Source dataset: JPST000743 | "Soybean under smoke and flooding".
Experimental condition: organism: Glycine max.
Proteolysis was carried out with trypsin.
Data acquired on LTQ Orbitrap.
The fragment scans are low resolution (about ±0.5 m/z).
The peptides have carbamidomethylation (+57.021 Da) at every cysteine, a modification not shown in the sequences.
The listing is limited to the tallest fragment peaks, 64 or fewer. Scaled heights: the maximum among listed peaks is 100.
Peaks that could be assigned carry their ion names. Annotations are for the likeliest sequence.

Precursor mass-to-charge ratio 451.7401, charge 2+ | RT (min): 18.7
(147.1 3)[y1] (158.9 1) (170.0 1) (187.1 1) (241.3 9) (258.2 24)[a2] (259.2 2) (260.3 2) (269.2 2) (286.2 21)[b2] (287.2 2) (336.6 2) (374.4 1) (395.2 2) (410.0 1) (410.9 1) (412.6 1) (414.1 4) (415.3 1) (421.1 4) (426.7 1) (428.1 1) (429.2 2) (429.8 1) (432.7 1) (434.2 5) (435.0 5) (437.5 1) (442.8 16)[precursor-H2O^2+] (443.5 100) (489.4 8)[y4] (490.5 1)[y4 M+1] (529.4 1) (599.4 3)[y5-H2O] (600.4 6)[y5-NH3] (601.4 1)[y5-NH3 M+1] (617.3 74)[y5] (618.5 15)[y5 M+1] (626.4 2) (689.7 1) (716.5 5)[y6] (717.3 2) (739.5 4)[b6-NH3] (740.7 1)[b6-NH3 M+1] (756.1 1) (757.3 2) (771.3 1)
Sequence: WVQDNIK
P(correct): 0.99
Mods: none | Molecular formula: C41H63N11O12 | Theoretical neutral mass: 901.4658 Da | Precursor neutral mass: 901.466 Da | Residues whose order the peaks leave open: D4-I6